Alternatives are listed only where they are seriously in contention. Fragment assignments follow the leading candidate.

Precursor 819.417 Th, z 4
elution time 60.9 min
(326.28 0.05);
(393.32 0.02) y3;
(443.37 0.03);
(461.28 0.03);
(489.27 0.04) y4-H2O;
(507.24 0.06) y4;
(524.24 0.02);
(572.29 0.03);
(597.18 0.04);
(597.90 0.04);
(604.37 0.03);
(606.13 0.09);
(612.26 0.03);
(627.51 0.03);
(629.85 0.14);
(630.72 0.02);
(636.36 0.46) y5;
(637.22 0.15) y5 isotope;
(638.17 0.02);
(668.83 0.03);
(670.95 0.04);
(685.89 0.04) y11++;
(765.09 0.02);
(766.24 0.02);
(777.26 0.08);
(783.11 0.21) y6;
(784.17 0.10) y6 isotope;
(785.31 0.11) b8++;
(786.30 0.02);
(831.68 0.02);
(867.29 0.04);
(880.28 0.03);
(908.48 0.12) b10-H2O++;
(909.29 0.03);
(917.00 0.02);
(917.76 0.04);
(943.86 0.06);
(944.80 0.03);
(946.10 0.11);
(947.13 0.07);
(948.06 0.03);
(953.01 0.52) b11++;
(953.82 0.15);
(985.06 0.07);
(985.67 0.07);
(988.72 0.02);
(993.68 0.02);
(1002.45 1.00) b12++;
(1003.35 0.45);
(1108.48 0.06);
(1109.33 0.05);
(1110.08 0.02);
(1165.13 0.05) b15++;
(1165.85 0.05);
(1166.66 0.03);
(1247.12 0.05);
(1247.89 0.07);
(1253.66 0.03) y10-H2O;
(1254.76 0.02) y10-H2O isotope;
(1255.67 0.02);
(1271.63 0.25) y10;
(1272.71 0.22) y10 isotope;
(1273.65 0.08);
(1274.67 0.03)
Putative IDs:
1) [+304.2054]-ELDK[+304.2054]VFNDYTAVPDLYFENAM[+15.9949]R [confident, 99%]
PTMs: an iTRAQ 8-plex tag on the N-terminus, an iTRAQ 8-plex tag on K4 and oxidation on M21
Intensity explained: 57%
Bond coverage: 8 of 21
Protein: Endothelin-converting enzyme 1 (Ece1, P42893)
Residues: 507-528
Order taken from the database: E1-D8, Y9-A11, P13-L15, A20-R22

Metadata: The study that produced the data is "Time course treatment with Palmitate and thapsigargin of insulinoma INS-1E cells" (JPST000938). Sample source (organism): Rattus rattus. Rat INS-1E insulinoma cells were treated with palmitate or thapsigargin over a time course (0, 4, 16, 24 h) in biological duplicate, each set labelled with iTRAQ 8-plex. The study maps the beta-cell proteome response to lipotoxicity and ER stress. Experimental condition: material: INS-1E insulinoma cells; strain: INS-1E. Digest: trypsin. Acquired on LTQ Orbitrap Velos with CID. Fragments were measured at unit resolution, so match them within 0.5 m/z.